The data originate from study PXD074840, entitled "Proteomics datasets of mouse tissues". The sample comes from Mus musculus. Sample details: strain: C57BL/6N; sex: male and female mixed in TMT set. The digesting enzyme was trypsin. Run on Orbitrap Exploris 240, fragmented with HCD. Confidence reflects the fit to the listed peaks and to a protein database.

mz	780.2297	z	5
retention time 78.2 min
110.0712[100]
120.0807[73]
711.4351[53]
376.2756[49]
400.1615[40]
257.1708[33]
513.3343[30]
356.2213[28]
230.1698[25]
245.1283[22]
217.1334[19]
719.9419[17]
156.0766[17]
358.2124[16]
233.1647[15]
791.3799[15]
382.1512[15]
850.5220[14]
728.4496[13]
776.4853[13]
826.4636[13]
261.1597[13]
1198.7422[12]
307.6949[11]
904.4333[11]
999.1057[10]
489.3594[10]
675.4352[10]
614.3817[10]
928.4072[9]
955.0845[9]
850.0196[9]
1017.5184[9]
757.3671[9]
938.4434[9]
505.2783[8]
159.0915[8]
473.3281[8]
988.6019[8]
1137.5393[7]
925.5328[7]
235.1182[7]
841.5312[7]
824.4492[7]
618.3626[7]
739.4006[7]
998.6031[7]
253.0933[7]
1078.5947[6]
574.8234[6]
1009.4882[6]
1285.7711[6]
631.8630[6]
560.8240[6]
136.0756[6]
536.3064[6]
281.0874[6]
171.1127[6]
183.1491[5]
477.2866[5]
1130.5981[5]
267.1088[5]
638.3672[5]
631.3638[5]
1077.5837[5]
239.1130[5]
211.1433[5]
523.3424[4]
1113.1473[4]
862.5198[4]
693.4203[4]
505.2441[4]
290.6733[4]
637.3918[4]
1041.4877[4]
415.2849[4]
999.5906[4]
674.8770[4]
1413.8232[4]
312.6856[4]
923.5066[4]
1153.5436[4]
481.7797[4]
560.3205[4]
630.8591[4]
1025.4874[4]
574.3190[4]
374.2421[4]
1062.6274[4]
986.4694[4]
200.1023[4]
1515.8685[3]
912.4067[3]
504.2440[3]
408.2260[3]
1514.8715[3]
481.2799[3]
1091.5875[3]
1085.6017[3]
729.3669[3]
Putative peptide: FDHPFLFIIFEEHTQSPIFLGK(tmt)VVDPTHK(tmt)
Confidence: secure
Mods: a TMT 6/10/11-plex tag on K22 and a TMT 6/10/11-plex tag on K29; Molecular formula: C182[13C]8H280N40[15N]2O46; Calculated monoisotopic mass: 3896.1071 Da; Bond coverage: 18 of 28; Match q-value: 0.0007; Protein's organism: Mus musculus; Observed mass: 3896.112 Da; Order not fixed by the main ion series: F1-H3, P4-L6, F10-H13, P17-I18, G21-V23
Fragment assignments: 110.0712: H immonium; 120.0807: F immonium; 711.4351: y4+; 376.2756: y1+; 400.1615: b3+; 257.1708: y2++; 513.3343: y2+; 356.2213: y4++; 230.1698: whole tag; 245.1283: int PF; 217.1334: int PF-CO; 719.9419: y9++; 358.2124: int PFL; 233.1647: int FL-CO; 382.1512: b3-H2O+; 850.5220: y11++ isotope; 776.4853: y10++; 826.4636: y5+; 261.1597: int FL; 307.6949: y3++; 904.4333: b7+; 999.1057: y14++ isotope; 675.4352: int FLGK(tmt); 614.3817: y3+; 955.0845: y13++; 850.0196: y11++; 1017.5184: b8+; 757.3671: b6+; 505.2783: int PFLF; 925.5328: y6+; 235.1182: int HP; 618.3626: int PFLFI; 998.6031: y14++; 253.0933: int DH; 171.1127: int LG; 183.1491: int PI-CO; 1130.5981: b9+; 267.1088: int EH; 239.1130: int HT; 211.1433: int PI; 1113.1473: y16++; 693.4203: y4-H2O+; 415.2849: int GK(tmt); 374.2421: int LFI; 1062.6274: y15++; 986.4694: b16-NH3++; 408.2260: int FLF; 729.3669: a6+